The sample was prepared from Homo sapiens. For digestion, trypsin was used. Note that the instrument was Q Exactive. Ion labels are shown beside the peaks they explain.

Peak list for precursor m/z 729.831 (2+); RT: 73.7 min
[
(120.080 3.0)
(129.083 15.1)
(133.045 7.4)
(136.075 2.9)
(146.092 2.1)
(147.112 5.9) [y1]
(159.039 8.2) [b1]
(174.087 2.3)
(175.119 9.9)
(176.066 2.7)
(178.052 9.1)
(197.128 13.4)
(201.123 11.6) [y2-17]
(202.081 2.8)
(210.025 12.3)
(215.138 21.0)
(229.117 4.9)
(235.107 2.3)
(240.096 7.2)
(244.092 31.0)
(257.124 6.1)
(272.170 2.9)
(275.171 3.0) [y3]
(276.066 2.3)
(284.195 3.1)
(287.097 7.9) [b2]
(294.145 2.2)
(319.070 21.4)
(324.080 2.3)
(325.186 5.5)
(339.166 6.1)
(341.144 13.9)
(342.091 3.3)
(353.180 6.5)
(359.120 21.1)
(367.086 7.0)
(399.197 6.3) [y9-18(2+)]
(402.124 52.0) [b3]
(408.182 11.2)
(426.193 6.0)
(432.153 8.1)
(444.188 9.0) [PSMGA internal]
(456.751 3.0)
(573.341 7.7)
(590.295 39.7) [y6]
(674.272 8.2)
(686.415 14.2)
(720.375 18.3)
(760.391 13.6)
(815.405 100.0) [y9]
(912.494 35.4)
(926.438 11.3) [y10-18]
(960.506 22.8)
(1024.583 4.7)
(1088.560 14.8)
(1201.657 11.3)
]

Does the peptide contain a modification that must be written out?
Yes, it is modified: carbamylation on the N-terminus.

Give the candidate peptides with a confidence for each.
(+43.01)-DQDLEPGAPSMGAK [90%]